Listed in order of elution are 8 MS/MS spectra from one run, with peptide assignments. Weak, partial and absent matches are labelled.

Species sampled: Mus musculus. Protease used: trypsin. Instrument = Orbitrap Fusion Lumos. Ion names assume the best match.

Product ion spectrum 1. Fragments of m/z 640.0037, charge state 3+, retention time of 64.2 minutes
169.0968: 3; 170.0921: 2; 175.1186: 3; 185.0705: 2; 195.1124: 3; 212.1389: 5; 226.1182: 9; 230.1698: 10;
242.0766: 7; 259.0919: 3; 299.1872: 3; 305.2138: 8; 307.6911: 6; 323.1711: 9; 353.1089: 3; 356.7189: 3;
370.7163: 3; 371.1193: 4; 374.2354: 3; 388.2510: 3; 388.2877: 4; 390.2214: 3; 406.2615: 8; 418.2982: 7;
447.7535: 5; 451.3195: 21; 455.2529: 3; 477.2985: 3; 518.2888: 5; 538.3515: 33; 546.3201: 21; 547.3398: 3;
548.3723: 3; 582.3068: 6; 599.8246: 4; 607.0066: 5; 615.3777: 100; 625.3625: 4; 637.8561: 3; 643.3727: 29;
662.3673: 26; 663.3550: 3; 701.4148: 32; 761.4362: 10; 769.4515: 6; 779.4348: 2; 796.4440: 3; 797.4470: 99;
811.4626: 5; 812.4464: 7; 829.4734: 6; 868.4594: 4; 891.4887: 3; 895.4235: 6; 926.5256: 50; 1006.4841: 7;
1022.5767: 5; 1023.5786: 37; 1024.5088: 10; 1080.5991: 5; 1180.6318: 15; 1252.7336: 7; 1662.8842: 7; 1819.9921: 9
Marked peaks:
ion	m/z
y1 +K(tmtpro)	451.32
y2 +S	538.35
y3 +Y	701.41
y4 +Q	829.47
y5 +P	926.53
y6 +P	1023.58
y7 +G	1080.60
y9^2+ +PP	637.86
b1 +(tmtpro)-T	406.26
b2 +A	477.30
b6	895.42
y4-18	811.46
y4-17	812.45
y5-17^2+	455.25
b3-98	546.32
b4-98	643.37
b6-98	797.45
PP internal	195.11
PQ internal	226.12
PPQ internal	323.17
cleaved tag	305.21
Candidate: (tmtpro)-TAS(ph)PPGPPQYSK(tmtpro)
Probability correct: 99%
PTMs: a TMTpro tag on the N-terminus, phosphorylation on S3 and a TMTpro tag on K12
Mass error: -0.1 ppm
Backbone bonds with an ion: 10 of 11
Species: Mus musculus

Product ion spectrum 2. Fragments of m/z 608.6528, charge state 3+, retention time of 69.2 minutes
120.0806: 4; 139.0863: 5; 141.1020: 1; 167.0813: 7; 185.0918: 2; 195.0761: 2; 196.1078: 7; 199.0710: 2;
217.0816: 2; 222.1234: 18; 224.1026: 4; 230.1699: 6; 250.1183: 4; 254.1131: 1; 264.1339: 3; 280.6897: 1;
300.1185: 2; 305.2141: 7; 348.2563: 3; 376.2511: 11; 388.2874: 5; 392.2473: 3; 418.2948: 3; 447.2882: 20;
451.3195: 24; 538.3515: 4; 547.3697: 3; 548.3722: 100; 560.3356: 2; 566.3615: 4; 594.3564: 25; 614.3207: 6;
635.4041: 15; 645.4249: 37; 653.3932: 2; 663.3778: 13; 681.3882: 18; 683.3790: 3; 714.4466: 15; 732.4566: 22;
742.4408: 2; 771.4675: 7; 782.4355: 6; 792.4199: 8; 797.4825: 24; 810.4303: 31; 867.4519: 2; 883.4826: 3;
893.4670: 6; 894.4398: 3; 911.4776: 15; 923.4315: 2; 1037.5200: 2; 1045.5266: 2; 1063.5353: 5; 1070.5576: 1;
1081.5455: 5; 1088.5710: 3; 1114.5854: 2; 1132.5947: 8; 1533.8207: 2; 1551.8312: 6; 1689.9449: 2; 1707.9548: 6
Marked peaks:
ion	m/z
y1 +K(tmtpro)	451.32
y2 +P	548.37
y3 +P	645.42
b1 +(tmtpro)-A	376.25
b2 +A	447.29
b3 +F	594.36
b4 +S	681.39
b5 +E	810.43
b6 +T	911.48
y4-98	714.45
b4-18	663.38
b5-18	792.42
b6-18	893.47
b8-98	1081.55
a1	348.26
a3	566.36
a4	653.39
a5	782.44
a6	883.48
SE-18 internal	199.07
SE internal	217.08
immonium F	120.08
cleaved tag	305.21
Candidate: (tmtpro)-AAFSETTS(ph)PPK(tmtpro)
Probability correct: 65%
Alternative assignments: (tmtpro)-AAFSETT(ph)SPPK(tmtpro) (prob. 25%); (tmtpro)-AAFSET(ph)TSPPK(tmtpro) (prob. 5%)
The peaks do not settle the modification site.
Species: Mus musculus

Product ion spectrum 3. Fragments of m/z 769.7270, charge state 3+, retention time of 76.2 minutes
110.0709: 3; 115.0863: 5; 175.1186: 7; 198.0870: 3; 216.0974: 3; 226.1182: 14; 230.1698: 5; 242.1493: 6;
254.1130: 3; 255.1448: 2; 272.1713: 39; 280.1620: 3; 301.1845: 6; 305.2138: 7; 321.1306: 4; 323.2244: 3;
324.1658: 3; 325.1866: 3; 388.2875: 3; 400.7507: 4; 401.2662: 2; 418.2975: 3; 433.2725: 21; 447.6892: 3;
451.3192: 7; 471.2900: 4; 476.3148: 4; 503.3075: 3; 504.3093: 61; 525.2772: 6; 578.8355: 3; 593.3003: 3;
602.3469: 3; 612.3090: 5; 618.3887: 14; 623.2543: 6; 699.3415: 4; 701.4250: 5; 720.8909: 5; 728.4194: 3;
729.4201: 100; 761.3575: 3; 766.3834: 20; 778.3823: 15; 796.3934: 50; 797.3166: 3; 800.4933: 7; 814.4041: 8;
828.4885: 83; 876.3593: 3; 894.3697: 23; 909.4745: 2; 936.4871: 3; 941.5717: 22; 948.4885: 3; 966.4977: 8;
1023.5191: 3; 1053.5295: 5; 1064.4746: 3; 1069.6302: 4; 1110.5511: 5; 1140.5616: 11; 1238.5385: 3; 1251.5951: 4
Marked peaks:
ion	m/z
y1 +R	175.12
y2 +P	272.17
y5 +PSS(ph)	623.25
y7 +SS	797.32
y8 +P	894.37
y8^2+	447.69
y10 +GL	1064.47
y12 +SS	1238.54
b1 +(tmtpro)-Q	433.27
b2 +A	504.31
b4 +PQ	729.42
b5 +V	828.49
b6 +L	941.57
b7 +Q	1069.63
y2-17	255.14
y5-98	525.28
y6-98	612.31
y7-98	699.34
y8-98	796.39
y8-18	876.36
y9-98	909.47
y10-98	966.50
y11-98	1053.53
y12-98	1140.56
a2	476.31
a4	701.43
a5	800.49
QS-18 internal	198.09
QS internal	216.10
PQ internal	226.12
LQ internal	242.15
PQV internal	325.19
cleaved tag	305.21
Candidate: (tmtpro)-QAPQVLQSSGLPSSPSS(ph)PR
Probability correct: 95%
PTMs: a TMTpro tag on the N-terminus and phosphorylation on S17
Mass error: -0.0 ppm
Backbone bonds with an ion: 12 of 18
Species: Mus musculus

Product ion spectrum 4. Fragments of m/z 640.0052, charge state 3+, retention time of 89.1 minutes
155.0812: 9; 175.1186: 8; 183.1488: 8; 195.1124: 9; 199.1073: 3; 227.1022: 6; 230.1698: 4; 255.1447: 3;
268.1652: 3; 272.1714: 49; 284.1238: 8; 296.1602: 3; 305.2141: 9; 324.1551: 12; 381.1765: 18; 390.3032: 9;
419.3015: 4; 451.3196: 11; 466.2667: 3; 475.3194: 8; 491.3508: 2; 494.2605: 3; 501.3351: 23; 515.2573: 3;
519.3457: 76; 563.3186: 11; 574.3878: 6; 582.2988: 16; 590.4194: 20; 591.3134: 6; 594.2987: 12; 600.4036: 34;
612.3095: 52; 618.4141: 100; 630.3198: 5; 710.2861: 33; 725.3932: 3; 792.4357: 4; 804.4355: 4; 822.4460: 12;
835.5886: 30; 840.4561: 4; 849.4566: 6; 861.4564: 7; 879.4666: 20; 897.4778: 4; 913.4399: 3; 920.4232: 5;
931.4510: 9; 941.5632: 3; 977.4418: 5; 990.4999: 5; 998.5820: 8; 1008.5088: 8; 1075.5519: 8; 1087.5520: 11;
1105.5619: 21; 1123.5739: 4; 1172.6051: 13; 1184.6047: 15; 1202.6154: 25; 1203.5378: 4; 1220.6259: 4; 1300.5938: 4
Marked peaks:
ion	m/z
y1 +R	175.12
y2 +P	272.17
y6	710.29
y8 +PL	920.42
y9 +G	977.44
y11 +PE	1203.54
y12 +P	1300.59
b2 +(tmtpro)-IT	519.35
b3 +V	618.41
b6 +PPE	941.56
b7 +G	998.58
y2-17	255.14
y5-98	515.26
y6-98	612.31
y7-98	725.39
y8-98	822.45
y9-98	879.47
y10-98	1008.51
y11-98	1105.56
y12-98	1202.62
b2-18	501.34
b3-18	600.40
a1	390.30
a2	491.35
a3	590.42
GP internal	155.08
PP internal	195.11
PE-28 internal	199.11
PE internal	227.10
GPL internal	268.17
PEG internal	284.12
PPE internal	324.16
PPEG internal	381.18
PEGPL internal	494.26
PPEGPL internal	591.31
cleaved tag	305.21
Candidate: (tmtpro)-ITVPPEGPLPSSS(ph)PR
Probability correct: 90%
Alternative assignments: (tmtpro)-ITVPPEGPLPSS(ph)SPR (prob. 5%); (tmtpro)-ITVPPEGPLPS(ph)SSPR (prob. 5%)
The peaks do not settle the modification site.
PTMs: a TMTpro tag on the N-terminus and phosphorylation on S13
Mass error: +0.2 ppm
Backbone bonds with an ion: 8 of 14
Species: Mus musculus

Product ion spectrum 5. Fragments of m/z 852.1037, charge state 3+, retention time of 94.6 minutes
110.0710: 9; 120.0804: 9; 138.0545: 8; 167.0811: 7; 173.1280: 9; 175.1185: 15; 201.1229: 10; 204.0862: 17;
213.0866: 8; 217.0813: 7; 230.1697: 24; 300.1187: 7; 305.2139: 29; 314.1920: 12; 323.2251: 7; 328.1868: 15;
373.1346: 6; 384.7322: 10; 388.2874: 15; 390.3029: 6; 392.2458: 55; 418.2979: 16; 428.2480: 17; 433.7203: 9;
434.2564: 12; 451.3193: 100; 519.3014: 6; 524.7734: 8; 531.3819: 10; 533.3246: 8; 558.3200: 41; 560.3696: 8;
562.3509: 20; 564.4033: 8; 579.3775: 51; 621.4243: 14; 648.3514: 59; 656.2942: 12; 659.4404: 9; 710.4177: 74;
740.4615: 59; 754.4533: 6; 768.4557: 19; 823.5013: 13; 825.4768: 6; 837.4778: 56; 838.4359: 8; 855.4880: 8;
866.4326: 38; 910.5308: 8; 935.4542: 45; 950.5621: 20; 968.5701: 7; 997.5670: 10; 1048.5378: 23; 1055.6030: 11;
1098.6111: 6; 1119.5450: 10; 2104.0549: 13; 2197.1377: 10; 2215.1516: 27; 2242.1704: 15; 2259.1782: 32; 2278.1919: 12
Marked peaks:
ion	m/z
y1 +K(tmtpro)	451.32
y2 +Q	579.38
y3 +M	710.42
y4 +I	823.50
y5 +S	910.53
y6 +S	997.57
y7 +T	1098.61
b1 +(tmtpro)-S	392.25
b3 +PS(ph)	656.29
b5 +PI	866.43
y2-17	562.35
b3-98	558.32
b5-98	768.46
b6-98	855.49
b6-18	935.45
b7-98	968.57
b7-18	1048.54
b8-98	1055.60
a5	838.44
IS-28 internal	173.13
IS internal	201.12
SE internal	217.08
cleaved tag	305.21
Candidate: (tmtpro)-SPS(ph)PISISSSETSSIMQK(tmtpro)
Probability correct: 99%
PTMs: a TMTpro tag on the N-terminus, phosphorylation on S3 and a TMTpro tag on K18
Mass error: -0.1 ppm
Backbone bonds with an ion: 10 of 17
Species: Mus musculus

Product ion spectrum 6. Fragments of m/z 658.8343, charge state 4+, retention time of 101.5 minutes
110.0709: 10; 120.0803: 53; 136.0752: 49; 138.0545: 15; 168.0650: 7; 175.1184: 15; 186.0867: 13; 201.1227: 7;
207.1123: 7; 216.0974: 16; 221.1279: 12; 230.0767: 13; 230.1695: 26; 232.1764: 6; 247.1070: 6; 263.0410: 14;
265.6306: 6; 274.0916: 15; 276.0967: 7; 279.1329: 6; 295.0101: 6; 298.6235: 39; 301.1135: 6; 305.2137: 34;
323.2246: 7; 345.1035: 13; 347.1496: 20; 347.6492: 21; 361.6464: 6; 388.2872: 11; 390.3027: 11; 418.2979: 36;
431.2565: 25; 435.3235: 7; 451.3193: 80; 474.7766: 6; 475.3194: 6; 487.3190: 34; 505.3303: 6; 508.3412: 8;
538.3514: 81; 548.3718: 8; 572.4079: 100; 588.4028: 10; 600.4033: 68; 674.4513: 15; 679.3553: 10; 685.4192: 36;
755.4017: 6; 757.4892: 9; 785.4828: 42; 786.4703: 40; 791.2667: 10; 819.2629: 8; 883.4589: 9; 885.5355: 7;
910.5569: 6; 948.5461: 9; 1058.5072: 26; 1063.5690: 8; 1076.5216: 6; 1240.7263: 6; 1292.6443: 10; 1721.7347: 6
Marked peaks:
ion	m/z
y1 +K(tmtpro)	451.32
y2 +S	538.35
y3 +F	685.42
y4 +T	786.47
y5 +V	885.54
b1 +(tmtpro)-L	418.30
b4 +S(ph)IG	755.40
b5 +Q	883.46
b2-98	487.32
b3-98	600.40
b5-98	785.48
b6-98	948.55
b7-98	1063.57
b9-98	1292.64
a1	390.30
GQ internal	186.09
VT internal	201.12
SQ internal	216.10
DN internal	230.08
NDA internal	301.11
DND internal	345.10
immonium F	120.08
immonium Y	136.08
cleaved tag	305.21
Candidate: (tmtpro)-LS(ph)IGQYDNDAASQVTFSK(tmtpro)
Probability correct: 99%
PTMs: a TMTpro tag on the N-terminus, phosphorylation on S2 and a TMTpro tag on K18
Mass error: +0.1 ppm
Backbone bonds with an ion: 8 of 17
Species: Mus musculus

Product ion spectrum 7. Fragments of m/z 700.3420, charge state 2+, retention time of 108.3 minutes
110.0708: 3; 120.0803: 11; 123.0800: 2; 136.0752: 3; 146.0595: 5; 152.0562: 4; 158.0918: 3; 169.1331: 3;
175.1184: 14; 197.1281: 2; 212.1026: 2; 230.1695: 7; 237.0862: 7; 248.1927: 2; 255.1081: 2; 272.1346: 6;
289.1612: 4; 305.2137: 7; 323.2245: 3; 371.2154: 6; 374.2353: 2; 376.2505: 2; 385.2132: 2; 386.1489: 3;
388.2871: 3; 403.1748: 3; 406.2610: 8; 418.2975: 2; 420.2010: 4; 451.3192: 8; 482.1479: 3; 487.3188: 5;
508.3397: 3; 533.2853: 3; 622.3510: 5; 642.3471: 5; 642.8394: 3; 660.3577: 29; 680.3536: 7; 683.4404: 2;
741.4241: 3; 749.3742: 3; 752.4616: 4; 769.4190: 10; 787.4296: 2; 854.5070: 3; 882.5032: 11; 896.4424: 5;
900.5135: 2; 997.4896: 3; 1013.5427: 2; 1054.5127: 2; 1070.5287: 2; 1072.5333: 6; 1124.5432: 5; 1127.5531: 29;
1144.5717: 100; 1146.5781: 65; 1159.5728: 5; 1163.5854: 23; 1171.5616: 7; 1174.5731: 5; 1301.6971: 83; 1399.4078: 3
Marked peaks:
ion	m/z
y1 +R	175.12
y2 +N	289.16
y3 +M	420.20
y4 +L	533.29
y5 +F	680.35
b1 +(tmtpro)-T	406.26
y1-17	158.09
y2-17	272.13
y3-17	403.17
y6-98	749.37
y7-98	896.44
b3-98	622.35
b4-98	769.42
b5-98	882.50
b6-98	1013.54
immonium F	120.08
cleaved tag	305.21
Candidate: (tmtpro)-TFS(ph)FLMNR
Probability correct: 99%
PTMs: a TMTpro tag on the N-terminus and phosphorylation on S3
Mass error: +0.2 ppm
Backbone bonds with an ion: 6 of 7
Species: Mus musculus

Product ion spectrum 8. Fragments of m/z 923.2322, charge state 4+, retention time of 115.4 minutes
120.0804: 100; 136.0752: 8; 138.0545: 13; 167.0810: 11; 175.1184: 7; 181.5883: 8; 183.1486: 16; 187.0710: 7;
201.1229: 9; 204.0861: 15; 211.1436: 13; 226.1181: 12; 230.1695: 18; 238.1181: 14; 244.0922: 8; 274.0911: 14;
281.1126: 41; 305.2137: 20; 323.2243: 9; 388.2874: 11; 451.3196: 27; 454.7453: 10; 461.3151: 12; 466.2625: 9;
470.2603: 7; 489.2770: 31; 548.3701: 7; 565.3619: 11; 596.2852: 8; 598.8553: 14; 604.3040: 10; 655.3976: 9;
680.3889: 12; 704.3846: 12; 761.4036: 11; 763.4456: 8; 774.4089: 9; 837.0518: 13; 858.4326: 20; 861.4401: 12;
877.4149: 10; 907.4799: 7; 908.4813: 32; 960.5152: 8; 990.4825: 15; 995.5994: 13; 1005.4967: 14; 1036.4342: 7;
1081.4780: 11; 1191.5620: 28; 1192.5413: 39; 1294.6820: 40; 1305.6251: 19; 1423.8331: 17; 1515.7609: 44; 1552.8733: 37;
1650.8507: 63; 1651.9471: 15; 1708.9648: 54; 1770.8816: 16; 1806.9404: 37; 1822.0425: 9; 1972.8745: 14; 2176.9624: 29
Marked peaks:
ion	m/z
y1 +R	175.12
y4 +LSN	489.28
y5 +D	604.30
y7 +AV	774.41
y8 +S	861.44
y9 +E	990.48
y11 +SD	1192.54
y12 +L	1305.63
y14 +PI	1515.76
y17 +PSA	1770.88
b1 +(tmtpro)-R	461.32
b9	1294.68
b10^2+ +L	704.38
b11^2+ +N	761.40
b12 +E	1650.85
b14 +VG	1806.94
b15^2+ +L	960.52
b9-98^2+	598.86
b10-98^2+	655.40
b11-98	1423.83
b12-98	1552.87
b13-98	1651.95
b14-98	1708.96
b15-98	1822.04
PL-28 internal	183.15
LS internal	201.12
PL internal	211.14
NE internal	244.09
PSAPI internal	466.26
cleaved tag	305.21
Candidate: (tmtpro)-RPLSAS(ph)LGQLNEVGLPSAPILSDESAVDLSNR
Probability correct: 65%
Alternative assignments: (tmtpro)-RPLS(ph)ASLGQLNEVGLPSAPILSDESAVDLSNR (prob. 35%)
The peaks do not settle the modification site.
Species: Mus musculus